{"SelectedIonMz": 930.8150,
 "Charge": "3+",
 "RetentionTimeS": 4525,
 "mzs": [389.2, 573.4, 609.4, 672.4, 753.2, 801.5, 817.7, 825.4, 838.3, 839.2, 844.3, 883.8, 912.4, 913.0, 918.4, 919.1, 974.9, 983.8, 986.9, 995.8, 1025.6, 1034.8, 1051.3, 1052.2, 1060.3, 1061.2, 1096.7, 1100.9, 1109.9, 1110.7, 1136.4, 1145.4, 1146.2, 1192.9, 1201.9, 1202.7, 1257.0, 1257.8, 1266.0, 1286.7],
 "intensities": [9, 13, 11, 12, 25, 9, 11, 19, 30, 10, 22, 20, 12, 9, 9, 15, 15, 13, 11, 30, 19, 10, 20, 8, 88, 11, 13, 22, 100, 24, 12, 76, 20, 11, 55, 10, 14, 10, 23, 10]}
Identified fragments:
609.4 → y5
825.4 → y7 +TD
1025.6 → y9 +TV
1096.7 → y10 +A
753.2 → y14++
817.7 → y15++ +E
995.8 → y18++ +ENL
1060.3 → y19++ +E
1109.9 → y20++ +V
1145.4 → y21++ +A
1201.9 → y22++ +L
1266.0 → y23++ +Q
844.3 → y23+++
389.2 → b3 +FIQ
573.4 → b5 +LA
672.4 → b6 +V
801.5 → b7 +E
1286.7 → b11
883.8 → b16++
983.8 → b18++ +TV
Candidates, best first:
1. FIQLAVEENLEATHVATVTDTGYLR (0.99)
Elemental formula: C124H196N32O41
Calculated monoisotopic mass: 2789.4236 Da
Precursor mass error: -0.1 ppm
Share of listed intensity explained: 67%
Neutral mass: 2789.423 Da
Stretches of unproven order: F1-I2, E8-L10, A12-V15, T17-V18, T19-D20, T21-R25

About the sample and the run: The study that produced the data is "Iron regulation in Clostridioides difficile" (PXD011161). The specimen is from Clostridioides difficile 050-P50-2011. Sample details: material: cells (cytoplasmic proteome); genotype: wild type; treatment: low iron; dose: 0.2 µM iron; time: exponential growth phase; medium: Clostridium difficile minimal medium (CDMM). Enzyme used for proteolysis: trypsin. Spectra were recorded on LTQ Orbitrap Elite using CID fragmentation. Fragment m/z values are accurate only to about 0.5.